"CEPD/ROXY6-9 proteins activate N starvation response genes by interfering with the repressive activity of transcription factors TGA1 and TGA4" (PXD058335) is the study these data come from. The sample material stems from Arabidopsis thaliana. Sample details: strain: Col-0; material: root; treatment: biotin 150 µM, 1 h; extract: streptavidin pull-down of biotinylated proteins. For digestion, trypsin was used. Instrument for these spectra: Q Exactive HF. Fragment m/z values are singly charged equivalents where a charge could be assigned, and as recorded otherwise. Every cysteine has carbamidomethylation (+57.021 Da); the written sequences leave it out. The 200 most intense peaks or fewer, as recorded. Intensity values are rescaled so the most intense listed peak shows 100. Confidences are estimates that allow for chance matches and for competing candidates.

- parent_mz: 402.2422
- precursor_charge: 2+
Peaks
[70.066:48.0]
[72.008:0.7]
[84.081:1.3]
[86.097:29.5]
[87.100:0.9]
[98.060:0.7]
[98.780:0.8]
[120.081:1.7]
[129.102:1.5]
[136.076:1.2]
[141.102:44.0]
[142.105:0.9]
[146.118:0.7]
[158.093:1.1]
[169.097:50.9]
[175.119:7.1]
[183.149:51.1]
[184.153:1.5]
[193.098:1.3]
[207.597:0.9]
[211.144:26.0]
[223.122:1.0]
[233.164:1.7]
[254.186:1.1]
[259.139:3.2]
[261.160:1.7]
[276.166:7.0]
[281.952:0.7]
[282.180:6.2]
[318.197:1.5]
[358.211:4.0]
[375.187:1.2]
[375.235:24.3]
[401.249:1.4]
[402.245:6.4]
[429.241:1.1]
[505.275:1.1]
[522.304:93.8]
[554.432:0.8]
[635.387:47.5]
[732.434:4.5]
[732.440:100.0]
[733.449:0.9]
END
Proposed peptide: APIFVTR
Reliability: 0.99
Monoisotopic mass: 802.4701 Da
Precursor error: -0.3 ppm
Matched intensity: 97%
Backbone bonds with an ion: 6 of 6
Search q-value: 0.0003
Protein's organism: Arabidopsis thaliana
Interpreted peaks: 732.440 y6, 522.304 y4, 183.149 int. PI-CO, 169.097 b2, 70.066 immonium P, 635.387 y5, 141.102 a2, 86.097 immonium L/I, 211.144 int. PI, 375.235 y3, 175.119 y1, 276.166 y2, 402.245 p++, 282.180 b3, 358.211 y3-NH3, 259.139 y2-NH3, 120.081 immonium F, 261.160 int. IF, 233.164 int. IF-CO, 184.153 int. PI-CO 13C, 318.197 y5++, 158.093 y1-NH3, 505.275 y4-NH3, 254.186 a3, 87.100 immonium L/I 13C, 142.105 a2 13C, 733.449 y6 13C